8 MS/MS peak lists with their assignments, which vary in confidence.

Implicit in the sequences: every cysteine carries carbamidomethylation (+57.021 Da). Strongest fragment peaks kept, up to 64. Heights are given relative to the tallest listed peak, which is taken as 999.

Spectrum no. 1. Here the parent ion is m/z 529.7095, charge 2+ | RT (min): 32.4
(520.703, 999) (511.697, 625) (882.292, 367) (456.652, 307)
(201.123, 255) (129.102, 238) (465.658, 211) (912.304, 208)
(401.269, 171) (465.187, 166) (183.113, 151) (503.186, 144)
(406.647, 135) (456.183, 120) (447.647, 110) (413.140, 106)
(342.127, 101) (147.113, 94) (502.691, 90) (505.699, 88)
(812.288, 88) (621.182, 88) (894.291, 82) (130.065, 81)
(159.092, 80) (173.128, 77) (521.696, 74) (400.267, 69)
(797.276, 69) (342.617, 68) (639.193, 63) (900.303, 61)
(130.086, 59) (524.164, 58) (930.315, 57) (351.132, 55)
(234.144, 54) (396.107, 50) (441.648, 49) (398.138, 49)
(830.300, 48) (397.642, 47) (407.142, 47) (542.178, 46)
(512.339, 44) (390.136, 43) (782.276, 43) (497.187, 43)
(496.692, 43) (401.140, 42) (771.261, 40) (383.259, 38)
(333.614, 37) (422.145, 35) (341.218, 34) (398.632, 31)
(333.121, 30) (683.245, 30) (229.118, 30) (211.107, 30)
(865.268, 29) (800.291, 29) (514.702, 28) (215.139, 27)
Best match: EVEENWSK with a calcium ion in place of two protons (+37.947 Da); the site is not settled
Match confidence: 90%
Matched peaks: precursor-H2O++ (520.703) | a2+ (201.123) | y1-H2O+ (129.102) | b7+ (912.304) | y7++ (465.187) | y6-H2O++ (406.647) | y7-H2O++ (456.183) | y1+ (147.113) | y6-H2O+ (812.288) | b5-H2O+ (621.182) | b7-H2O+ (894.291) | W immonium (159.092) | b5+ (639.193) | y1-NH3+ (130.086) | y2+ (234.144) | b3+ (396.107) | y6+ (830.300) | y6-NH3++ (407.142) | b2+ (229.118) | b2-H2O+ (211.107)

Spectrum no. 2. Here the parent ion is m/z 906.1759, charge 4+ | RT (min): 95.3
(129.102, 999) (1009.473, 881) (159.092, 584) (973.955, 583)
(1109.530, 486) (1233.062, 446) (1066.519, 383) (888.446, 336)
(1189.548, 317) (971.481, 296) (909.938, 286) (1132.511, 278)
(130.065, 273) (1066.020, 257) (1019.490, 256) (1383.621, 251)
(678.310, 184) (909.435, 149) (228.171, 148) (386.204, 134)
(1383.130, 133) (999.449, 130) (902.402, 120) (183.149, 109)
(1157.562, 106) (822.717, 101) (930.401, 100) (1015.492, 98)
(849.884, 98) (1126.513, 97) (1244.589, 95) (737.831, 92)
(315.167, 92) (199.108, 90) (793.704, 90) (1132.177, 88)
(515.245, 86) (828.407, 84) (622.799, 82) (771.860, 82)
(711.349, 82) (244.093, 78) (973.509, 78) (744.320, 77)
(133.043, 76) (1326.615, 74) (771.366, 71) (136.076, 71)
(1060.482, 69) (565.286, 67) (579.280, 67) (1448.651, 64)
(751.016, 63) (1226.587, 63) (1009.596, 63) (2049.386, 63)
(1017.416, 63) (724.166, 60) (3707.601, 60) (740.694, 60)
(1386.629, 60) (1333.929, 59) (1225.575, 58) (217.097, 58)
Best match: KVPTSNTEGGWSCSLAEYIRHNDMPIYEAAD[Dehydrated]K
Match confidence: 85%
Runners-up: none of these [15%]
Formula: C157H237N43O52S2 | Monoisotopic mass: 3620.6664 Da
Matched peaks: y1-H2O+ (129.102) | y17++ (1009.473) | W immonium (159.092) | y16++ (973.955) | y19++ (1109.530) | y21++ (1233.062) | y18++ iso1 (1066.519) | y8+ (888.446) | y20++ (1189.548) | b10+ (971.481) | y15++ iso1 (909.938) | y30+++ iso1 (1132.511) | y18++ (1066.020) | y9+ (1019.490) | y24++ iso1 (1383.621) | y6+ (678.310) | y15++ (909.435) | b2+ (228.171) | y4+ (386.204) | y24++ (1383.130) | b11+ (1157.562) | b12+ (1244.589) | y3+ (315.167) | internal PT (199.108) | y30+++ (1132.177) | y5+ (515.245) | b12++ (622.799) | internal EGG (244.093) | C(cam) immonium (133.043) | y13++ (771.366) | Y immonium (136.076) | b11++ (579.280) | b12-H2O+ (1226.587)

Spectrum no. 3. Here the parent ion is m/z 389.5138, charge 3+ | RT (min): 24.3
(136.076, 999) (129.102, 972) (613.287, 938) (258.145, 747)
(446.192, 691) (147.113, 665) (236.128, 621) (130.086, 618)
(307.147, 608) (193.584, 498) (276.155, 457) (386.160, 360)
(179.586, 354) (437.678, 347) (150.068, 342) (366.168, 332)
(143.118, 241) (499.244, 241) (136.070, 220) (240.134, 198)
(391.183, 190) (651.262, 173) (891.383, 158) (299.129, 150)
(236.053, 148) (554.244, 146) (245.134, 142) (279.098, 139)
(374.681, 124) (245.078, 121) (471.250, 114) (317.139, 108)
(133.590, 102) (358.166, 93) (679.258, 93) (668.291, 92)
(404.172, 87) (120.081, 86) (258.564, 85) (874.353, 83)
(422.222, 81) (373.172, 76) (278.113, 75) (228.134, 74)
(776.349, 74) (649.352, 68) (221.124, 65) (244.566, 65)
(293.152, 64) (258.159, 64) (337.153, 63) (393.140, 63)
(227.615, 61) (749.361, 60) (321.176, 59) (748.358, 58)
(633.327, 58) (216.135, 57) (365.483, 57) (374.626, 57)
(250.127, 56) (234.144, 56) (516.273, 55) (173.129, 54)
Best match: CRS[Dehydrated]INYDEK
Match confidence: 80%
Runners-up: none of these [20%]
Matched peaks: Y immonium (136.076) | y1-H2O+ (129.102) | b5+ (613.287) | y2-H2O+ (258.145) | b7++ (446.192) | y1+ (147.113) | y1-NH3+ (130.086) | b5++ (307.147) | b3++ (193.584) | y2+ (276.155) | b3+ (386.160) | b7-NH3++ (437.678) | b2-H2O++ (150.068) | b4+ (499.244) | y3+ (391.183) | y5-NH3+ (651.262) | b7+ (891.383) | b2-H2O+ (299.129) | y4+ (554.244) | internal YD (279.098) | internal DE (245.078) | a4+ (471.250) | b2+ (317.139) | a3+ (358.166) | y5+ (668.291) | b7-NH3+ (874.353) | y3-H2O+ (373.172) | internal NY (278.113) | internal IN (228.134) | b6+ (776.349) | internal NYD (393.140) | a6+ (748.358) | b4++ (250.127)

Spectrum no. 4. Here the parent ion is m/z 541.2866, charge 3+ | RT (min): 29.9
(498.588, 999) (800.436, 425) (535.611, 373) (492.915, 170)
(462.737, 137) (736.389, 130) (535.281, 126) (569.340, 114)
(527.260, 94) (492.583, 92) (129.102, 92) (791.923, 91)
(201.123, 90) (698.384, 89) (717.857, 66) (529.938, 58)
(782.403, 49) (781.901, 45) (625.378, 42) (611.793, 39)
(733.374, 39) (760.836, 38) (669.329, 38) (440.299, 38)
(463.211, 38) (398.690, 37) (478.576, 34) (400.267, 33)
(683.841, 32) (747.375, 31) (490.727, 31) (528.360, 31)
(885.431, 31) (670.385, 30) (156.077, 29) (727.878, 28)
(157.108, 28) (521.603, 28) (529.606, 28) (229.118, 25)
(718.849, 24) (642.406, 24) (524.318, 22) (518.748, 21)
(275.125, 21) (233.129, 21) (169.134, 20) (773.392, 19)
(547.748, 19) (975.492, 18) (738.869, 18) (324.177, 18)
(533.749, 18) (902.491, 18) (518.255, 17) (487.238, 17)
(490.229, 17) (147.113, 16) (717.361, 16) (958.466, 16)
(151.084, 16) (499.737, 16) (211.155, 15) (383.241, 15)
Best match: RVALEEMENKPRK, carrying a sodium ion in place of a proton (+21.982 Da) at an undetermined site
Match confidence: 90%
Matched peaks: precursor-NH3+++ (535.611) | y7++ (462.737) | precursor-H2O+++ (535.281) | b5+ (569.340) | y8++ (527.260) | y1-H2O+ (129.102) | b6+ (698.384) | y5-NH3+ (625.378) | b10++ (611.793) | y12++ (733.374) | b4+ (440.299) | y3+ (400.267) | y11++ (683.841) | b8++ (490.727) | y4+ (528.360) | a6+ (670.385) | y5+ (642.406) | y8-NH3++ (518.748) | b9++ (547.748) | y8-H2O++ (518.255) | y1+ (147.113) | y3-NH3+ (383.241)

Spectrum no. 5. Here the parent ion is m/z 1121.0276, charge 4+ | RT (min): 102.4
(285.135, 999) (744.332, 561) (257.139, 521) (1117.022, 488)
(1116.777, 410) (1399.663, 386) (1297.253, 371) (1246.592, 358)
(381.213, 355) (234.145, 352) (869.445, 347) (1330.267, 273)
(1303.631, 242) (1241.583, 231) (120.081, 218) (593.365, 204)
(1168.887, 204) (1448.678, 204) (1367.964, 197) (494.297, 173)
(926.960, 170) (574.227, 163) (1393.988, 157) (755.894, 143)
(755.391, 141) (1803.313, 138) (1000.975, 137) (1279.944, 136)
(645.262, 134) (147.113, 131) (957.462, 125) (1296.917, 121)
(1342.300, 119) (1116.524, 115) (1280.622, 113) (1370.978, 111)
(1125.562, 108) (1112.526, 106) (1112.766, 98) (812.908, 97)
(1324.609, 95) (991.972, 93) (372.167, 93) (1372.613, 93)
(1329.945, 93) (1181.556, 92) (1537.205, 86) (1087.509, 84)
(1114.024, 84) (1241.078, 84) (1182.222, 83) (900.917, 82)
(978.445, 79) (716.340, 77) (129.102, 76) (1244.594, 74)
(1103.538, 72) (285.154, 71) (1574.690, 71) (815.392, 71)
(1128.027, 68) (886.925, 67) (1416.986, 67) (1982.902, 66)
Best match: HFSSDAVPHPRFYCVLSPEASEDDLN[Deamidated]RLDSVACDVLFSK
Match confidence: 90%
Formula: C196H294N52O65S2 | Monoisotopic mass: 4480.0740 Da
Matched peaks: b2+ (285.135) | b7+ (744.332) | a2+ (257.139) | precursor-NH3++++ iso1 (1117.022) | precursor-NH3++++ (1116.777) | y37+++ (1399.663) | b34+++ iso1 (1297.253) | y32+++ (1246.592) | y3+ (381.213) | y2+ (234.145) | y15++ (869.445) | y22++ iso1 (1241.583) | F immonium (120.081) | y5+ (593.365) | y38+++ (1448.678) | y4+ (494.297) | y16++ (926.960) | b5+ (574.227) | y13++ iso1 (755.894) | y13++ (755.391) | b17++ (1000.975) | b6+ (645.262) | y1+ (147.113) | b16++ (957.462) | b34+++ (1296.917) | precursor-H2O++++ (1116.524) | y10+ (1125.562) | y14++ (812.908) | b17-H2O++ (991.972) | b3+ (372.167) | b24++ (1372.613) | b35+++ (1329.945) | b31+++ (1181.556) | b19++ (1114.024) | y22++ (1241.078) | b15++ (900.917) | b9+ (978.445) | a7+ (716.340) | y1-H2O+ (129.102) | y20++ (1128.027)

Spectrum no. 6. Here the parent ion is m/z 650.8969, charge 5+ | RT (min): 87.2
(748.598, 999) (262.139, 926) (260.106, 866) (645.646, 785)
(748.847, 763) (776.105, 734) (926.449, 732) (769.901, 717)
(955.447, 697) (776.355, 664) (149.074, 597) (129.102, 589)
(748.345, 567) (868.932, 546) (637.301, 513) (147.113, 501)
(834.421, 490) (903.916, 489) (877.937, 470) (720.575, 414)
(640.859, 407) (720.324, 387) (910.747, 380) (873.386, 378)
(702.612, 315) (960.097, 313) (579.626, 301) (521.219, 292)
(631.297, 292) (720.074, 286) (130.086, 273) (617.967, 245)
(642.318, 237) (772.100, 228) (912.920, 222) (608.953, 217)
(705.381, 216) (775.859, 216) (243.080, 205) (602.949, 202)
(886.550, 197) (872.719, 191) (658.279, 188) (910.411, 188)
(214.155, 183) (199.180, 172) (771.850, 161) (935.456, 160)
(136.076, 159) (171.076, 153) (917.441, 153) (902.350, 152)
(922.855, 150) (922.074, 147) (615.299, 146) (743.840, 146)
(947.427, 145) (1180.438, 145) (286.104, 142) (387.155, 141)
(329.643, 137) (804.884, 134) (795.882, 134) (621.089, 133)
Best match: MQILVERFKPYCNFDKYDEDHSGDDK isolated at M+1
Match confidence: 75%
Runners-up: none of these [25%]
Matched peaks: y2+ (262.139) | b2+ (260.106) | y1-H2O+ (129.102) | y1+ (147.113) | y5+ (521.219) | y1-NH3+ (130.086) | b2-NH3+ (243.080) | y6+ (658.279) | Y immonium (136.076) | y8+ (902.350) | y15++ (922.855) | y22+++ (922.074) | y10+ (1180.438) | y7++ (387.155) | y6++ (329.643)

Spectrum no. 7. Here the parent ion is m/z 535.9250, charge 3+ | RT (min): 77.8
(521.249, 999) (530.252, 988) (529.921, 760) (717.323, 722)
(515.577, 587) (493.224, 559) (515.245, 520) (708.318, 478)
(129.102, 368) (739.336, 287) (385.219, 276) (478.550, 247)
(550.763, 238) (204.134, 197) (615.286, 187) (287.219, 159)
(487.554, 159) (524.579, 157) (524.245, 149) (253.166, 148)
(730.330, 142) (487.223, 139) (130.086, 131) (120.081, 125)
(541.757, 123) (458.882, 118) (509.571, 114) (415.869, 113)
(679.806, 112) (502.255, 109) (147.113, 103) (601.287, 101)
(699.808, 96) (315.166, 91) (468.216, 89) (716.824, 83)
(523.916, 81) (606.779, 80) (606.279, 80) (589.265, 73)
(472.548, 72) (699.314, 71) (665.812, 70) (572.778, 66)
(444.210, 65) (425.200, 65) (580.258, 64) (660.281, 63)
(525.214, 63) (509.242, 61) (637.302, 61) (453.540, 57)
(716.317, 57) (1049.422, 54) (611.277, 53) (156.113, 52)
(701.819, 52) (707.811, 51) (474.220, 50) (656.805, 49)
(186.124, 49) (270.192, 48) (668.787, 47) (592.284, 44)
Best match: IRDVTFLFNEEGK, carrying a calcium ion in place of two protons (+37.947 Da) at an undetermined site
Match confidence: 35%
Runners-up: none of these [65%]
Matched peaks: precursor-NH3+++ (530.252) | precursor-H2O+++ (529.921) | y1-H2O+ (129.102) | b3+ (385.219) | y2+ (204.134) | b2-NH3+ (253.166) | b12++ (730.330) | y1-NH3+ (130.086) | F immonium (120.081) | y1+ (147.113) | y3-H2O+ (315.166) | y11-NH3++ (660.281) | b10++ (637.302) | y10++ (611.277) | b11++ (701.819) | y2-H2O+ (186.124) | b2+ (270.192) | y11++ (668.787)

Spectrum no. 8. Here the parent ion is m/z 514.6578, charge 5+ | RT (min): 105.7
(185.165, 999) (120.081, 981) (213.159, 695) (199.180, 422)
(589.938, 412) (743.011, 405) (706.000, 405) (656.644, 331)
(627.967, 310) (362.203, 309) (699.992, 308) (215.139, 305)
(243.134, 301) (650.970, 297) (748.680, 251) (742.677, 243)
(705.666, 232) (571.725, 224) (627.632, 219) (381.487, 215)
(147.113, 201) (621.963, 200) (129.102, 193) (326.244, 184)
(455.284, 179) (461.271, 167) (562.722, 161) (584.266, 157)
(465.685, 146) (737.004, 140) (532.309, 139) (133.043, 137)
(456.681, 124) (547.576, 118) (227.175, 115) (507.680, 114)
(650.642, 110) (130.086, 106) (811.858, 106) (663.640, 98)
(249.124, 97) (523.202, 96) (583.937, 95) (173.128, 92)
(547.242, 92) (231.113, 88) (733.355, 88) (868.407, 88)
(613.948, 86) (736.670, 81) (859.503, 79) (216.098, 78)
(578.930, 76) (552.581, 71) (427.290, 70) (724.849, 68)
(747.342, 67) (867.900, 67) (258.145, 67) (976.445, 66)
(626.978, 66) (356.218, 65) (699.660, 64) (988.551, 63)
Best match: VLIEFSLLRLENPDEACAVSQK with a calcium ion in place of two protons (+37.947 Da) (unlocalised)
Match confidence: 90%
Matched peaks: a2+ (185.165) | F immonium (120.081) | b2+ (213.159) | internal LI-CO (199.180) | y15+++ (589.938) | y18+++ iso1 (706.000) | y17+++ (656.644) | y16+++ iso1 (627.967) | y3+ (362.203) | internal IE-CO (215.139) | internal IE (243.134) | y19+++ (748.680) | y18+++ (705.666) | y10++ (571.725) | y16+++ (627.632) | y1+ (147.113) | y1-H2O+ (129.102) | b3+ (326.244) | b4+ (455.284) | y4+ (461.271) | y10-H2O++ (562.722) | y8++ (465.685) | y5+ (532.309) | C(cam) immonium (133.043) | y8-H2O++ (456.681) | internal LI (227.175) | y1-NH3+ (130.086) | y9++ (523.202) | internal SQ (216.098) | a4+ (427.290) | y2-NH3+ (258.145) | internal LIE (356.218)

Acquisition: Enzyme used for proteolysis: trypsin. The spectra come from Orbitrap Exploris 480, and fragmentation was by HCD.